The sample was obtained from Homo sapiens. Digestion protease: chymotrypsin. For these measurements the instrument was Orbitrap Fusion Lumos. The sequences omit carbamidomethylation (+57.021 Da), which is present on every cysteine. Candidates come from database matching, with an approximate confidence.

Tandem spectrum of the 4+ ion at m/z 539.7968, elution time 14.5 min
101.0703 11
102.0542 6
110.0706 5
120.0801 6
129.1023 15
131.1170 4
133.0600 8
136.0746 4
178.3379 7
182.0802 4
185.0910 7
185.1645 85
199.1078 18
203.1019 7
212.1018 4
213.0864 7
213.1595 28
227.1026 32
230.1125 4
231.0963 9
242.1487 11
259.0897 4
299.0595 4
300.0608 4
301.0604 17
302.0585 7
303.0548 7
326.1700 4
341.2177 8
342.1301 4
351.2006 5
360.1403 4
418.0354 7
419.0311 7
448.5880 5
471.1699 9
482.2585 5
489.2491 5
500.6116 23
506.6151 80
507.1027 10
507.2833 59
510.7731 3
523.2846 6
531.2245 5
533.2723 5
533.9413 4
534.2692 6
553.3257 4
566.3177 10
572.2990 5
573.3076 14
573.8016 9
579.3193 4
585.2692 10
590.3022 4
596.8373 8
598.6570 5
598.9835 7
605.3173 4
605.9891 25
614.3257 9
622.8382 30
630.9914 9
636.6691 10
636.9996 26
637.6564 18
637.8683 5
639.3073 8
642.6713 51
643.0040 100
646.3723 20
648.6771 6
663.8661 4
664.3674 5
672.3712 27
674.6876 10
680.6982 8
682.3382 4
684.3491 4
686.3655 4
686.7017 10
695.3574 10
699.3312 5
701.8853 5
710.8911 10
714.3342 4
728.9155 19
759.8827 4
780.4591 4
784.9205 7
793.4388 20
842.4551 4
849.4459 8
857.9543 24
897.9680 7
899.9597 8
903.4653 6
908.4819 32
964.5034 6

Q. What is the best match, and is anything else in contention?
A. VLQTEELVVNKQQRETKN - very strong, 99%

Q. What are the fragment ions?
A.
- y1, 133.0600
- y7, 903.4653
- y9 2+, 573.3076
- y10 2+, 622.8382
- y11 2+, 672.3712
- y11 3+, 448.5880
- y12 2+, 728.9155
- y13 2+, 793.4388
- y14 2+, 857.9543
- y14 3+, 572.2990
- y15 2+, 908.4819
- y15 3+, 605.9891
- y16 3+, 648.6771
- y17 3+, 686.3655
- b2, 213.1595
- b3, 341.2177
- y8-H2O 2+, 507.2833
- y10-NH3 2+, 614.3257
- y11-NH3 2+, 663.8661
- y13-NH3 2+, 784.9205
- y14-NH3 2+, 849.4459
- y15-NH3 2+, 899.9597
- b6-H2O, 682.3382
- a2, 185.1645
- internal TEE-H2O, 342.1301
- internal TEE, 360.1403
- imm(Q), 101.0703
- imm(E), 102.0542
- y11-NH3 2+ iso1, 664.3674
- y17 3+ iso1, 686.7017

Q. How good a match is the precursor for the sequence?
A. Against the calculated m/z of 539.7972, the error is -0.7 ppm.

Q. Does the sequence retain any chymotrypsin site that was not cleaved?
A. 2 missed, following L2 and L7.

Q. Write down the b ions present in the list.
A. b2 and b3.